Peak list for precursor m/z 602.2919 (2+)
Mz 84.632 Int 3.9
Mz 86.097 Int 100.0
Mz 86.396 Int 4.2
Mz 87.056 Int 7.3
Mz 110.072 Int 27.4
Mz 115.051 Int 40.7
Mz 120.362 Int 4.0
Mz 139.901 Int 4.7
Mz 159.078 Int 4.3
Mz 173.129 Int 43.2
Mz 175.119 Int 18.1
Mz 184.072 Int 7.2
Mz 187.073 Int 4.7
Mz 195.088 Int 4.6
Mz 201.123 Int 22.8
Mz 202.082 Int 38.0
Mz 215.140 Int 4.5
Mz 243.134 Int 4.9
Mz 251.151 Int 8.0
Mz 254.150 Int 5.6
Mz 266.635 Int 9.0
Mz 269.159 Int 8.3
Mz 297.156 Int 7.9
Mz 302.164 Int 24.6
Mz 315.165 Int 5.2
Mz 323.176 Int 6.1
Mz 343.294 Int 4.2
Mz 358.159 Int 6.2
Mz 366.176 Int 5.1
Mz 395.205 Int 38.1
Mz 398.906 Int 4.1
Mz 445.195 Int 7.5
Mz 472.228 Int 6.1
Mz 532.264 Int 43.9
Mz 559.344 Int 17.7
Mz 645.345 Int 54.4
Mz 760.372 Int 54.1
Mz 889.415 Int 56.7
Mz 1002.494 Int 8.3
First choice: (+43.01)-ASLEDIHGYR
Probability correct: 0.85
Other candidates: something else - 0.15
Formula: C51H78N16O18 | Theoretical neutral mass: 1202.5680 Da | Backbone bonds with an ion: 8 of 9 | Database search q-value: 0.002 | Precursor neutral mass: 1202.569 Da | Residues the ladder does not order: G8-Y9
Marked peaks: 86.097 [imm(L/I)] | 87.056 [a1] | 110.072 [imm(H)] | 115.051 [b1] | 173.129 [internal SL-CO] | 175.119 [y1] | 184.072 [b2-H2O] | 195.088 [internal HG] | 201.123 [internal SL] | 202.082 [b2] | 215.140 [internal LE-CO] | 243.134 [internal LE] | 251.151 [internal IH] | 297.156 [b3-H2O] | 315.165 [b3] | 323.176 [y5(2+)] | 358.159 [internal LED] | 366.176 [internal DIH] | 395.205 [y3] | 445.195 [internal SLED] | 532.264 [y4] | 645.345 [y5] | 760.372 [y6] | 889.415 [y7] | 1002.494 [y8]

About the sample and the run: Sample: Arabidopsis thaliana. Recorded for this sample: strain: Col-0; genotype: wild type; extract: heat-stable protein fraction. The sample was digested using trypsin. MS instrument: Q Exactive HF | fragmentation: HCD.